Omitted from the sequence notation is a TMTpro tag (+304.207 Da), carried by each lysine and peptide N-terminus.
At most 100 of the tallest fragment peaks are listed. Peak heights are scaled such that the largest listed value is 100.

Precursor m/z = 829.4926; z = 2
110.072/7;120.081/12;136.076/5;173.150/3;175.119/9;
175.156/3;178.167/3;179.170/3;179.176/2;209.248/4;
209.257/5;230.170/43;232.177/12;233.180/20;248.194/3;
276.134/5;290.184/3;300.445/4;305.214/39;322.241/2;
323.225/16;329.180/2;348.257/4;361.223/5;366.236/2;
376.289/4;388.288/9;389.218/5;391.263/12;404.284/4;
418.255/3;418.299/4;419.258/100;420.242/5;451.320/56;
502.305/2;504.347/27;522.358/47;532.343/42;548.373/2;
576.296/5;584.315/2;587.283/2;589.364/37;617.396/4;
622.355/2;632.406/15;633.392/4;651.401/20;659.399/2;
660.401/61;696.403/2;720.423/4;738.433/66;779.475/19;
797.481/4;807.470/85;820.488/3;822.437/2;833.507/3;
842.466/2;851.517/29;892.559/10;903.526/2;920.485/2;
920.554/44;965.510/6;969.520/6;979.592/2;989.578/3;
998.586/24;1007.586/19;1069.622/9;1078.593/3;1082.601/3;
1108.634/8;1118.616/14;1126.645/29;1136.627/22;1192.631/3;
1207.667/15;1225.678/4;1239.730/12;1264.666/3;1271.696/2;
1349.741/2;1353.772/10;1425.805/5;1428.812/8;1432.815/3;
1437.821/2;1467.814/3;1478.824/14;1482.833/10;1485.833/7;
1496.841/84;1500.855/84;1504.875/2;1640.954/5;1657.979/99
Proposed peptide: NIGAFISEAK (0.99)
Mods: only the fixed ones; Formula: C63[13C]14H126N14[15N]4O21; Calculated monoisotopic mass: 1656.9696 Da; Explained intensity: 67%; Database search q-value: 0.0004; From protein: Nebulette (NEBL, O76041); Location: 79-88; Precursor neutral mass: 1656.971 Da
Peaks accounted for:
* 451.32 = y1
* 522.36 = y2
* 651.40 = y3
* 738.43 = y4
* 851.52 = y5
* 998.59 = y6
* 1069.62 = y7
* 1126.65 = y8
* 1239.73 = y9
* 419.26 = b1
* 532.34 = b2
* 589.36 = b3
* 660.40 = b4
* 807.47 = b5
* 920.55 = b6
* 1007.59 = b7
* 1136.63 = b8
* 1207.67 = b9
* 633.39 = y3-H2O
* 720.42 = y4-H2O
* 833.51 = y5-H2O
* 1108.63 = y8-H2O
* 903.53 = b6-NH3
* 989.58 = b7-H2O
* 1118.62 = b8-H2O
* 391.26 = a1
* 504.35 = a2
* 632.41 = a4
* 779.48 = a5
* 892.56 = a6
* 979.59 = a7
* 820.49 = prec-H2O^2
* 1657.98 = prec
* 276.13 = internal GAF
* 389.22 = internal IGAF
* 120.08 = imm(F)
* 305.21 = whole tag

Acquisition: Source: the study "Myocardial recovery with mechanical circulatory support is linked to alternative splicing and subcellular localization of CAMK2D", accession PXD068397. The biological material was derived from Homo sapiens. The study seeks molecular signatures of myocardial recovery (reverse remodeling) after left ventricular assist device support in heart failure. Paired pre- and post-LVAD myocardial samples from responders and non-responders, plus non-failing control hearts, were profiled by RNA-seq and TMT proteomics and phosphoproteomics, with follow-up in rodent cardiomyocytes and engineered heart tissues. The protein sample was treated with trypsin for digestion. Spectra from Q Exactive HF-X. Charge deconvolution was applied to those fragments whose charge was readable.